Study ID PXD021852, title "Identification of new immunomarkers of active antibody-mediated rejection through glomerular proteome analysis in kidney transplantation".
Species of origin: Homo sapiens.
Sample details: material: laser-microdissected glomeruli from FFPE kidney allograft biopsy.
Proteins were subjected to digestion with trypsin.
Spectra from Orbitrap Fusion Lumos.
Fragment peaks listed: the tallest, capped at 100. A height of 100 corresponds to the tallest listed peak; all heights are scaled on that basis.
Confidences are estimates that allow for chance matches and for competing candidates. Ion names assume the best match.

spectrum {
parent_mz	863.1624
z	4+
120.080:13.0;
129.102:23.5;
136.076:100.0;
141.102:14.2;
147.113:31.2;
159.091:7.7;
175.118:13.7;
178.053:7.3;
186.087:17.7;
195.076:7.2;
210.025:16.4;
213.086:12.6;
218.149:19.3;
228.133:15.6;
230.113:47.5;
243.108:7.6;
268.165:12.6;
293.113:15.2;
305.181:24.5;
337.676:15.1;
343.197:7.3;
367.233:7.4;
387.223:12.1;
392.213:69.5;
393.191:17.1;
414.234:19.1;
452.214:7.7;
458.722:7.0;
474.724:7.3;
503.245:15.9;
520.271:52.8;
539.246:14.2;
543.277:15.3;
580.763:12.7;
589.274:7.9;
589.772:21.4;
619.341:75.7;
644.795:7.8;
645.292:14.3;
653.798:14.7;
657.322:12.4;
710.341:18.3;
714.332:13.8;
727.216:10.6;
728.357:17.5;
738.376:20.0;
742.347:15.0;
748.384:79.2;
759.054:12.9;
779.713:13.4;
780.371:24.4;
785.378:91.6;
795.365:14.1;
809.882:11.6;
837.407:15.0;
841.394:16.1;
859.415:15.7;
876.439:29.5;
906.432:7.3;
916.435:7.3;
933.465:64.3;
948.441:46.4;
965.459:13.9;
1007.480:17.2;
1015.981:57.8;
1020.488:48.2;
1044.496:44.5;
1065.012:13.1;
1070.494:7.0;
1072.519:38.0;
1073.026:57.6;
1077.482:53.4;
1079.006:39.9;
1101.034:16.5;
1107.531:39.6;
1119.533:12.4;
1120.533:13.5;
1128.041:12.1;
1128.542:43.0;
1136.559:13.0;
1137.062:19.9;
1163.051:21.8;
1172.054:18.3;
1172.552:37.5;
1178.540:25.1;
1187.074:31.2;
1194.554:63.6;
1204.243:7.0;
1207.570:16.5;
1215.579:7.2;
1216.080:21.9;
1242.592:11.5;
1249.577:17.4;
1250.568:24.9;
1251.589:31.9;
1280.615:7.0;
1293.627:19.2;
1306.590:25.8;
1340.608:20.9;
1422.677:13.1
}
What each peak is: [(147.113, "y1"), (218.149, "y2"), (305.181, "y3"), (392.213, "y4"), (520.271, "y5"), (619.341, "y6"), (748.384, "y7"), (876.439, "y8"), (933.465, "y9"), (1020.488, "y10"), (1107.531, "y11"), (1194.554, "y12"), (1293.627, "y13"), (1422.677, "y14"), (780.371, "y15++"), (965.459, "y18++"), (1015.981, "y19++"), (1072.519, "y20++"), (1136.559, "y21++"), (1187.074, "y22++"), (1251.589, "y23++"), (414.234, "b3"), (543.277, "b4"), (657.322, "b5"), (785.378, "b6"), (393.191, "b6++"), (948.441, "b7"), (474.724, "b7++"), (1077.482, "b8"), (539.246, "b8++"), (1178.540, "b9"), (589.772, "b9++"), (1306.590, "b10"), (653.798, "b10++"), (710.341, "b11++"), (1079.006, "b17++"), (1128.542, "b18++"), (1172.054, "b19++"), (1215.579, "b20++"), (129.102, "y1-H2O"), (503.245, "y5-NH3"), (859.415, "y8-NH3"), (916.435, "y9-NH3"), (458.722, "y9-NH3++"), (589.274, "y12-NH3++"), (1007.480, "y19-NH3++"), (1128.041, "y21-NH3++"), (1242.592, "y23-H2O++"), (580.763, "b9-H2O++"), (644.795, "b10-H2O++"), (645.292, "b10-NH3++"), (1070.494, "b17-NH3++"), (1119.533, "b18-H2O++"), (1163.051, "b19-H2O++"), (1250.568, "b21-NH3++"), (186.087, "internal-GQ"), (228.133, "internal-VQ"), (230.113, "internal-TQ"), (243.108, "internal-NQ"), (293.113, "internal-YE"), (343.197, "internal-TQI"), (136.076, "imm. Y"), (1073.026, "y20++ isotope"), (1137.062, "y21++ isotope"), (1172.552, "b19++ isotope")]
Possible sequences: {"K[Carbamidomethyl]DIENQYETQITQIEHEVSSSGQEVQSSAK": "weak", "KD[Carbamidomethyl]IENQYETQITQIEHEVSSSGQEVQSSAK": "very weak"}
The site of the modification is ambiguous.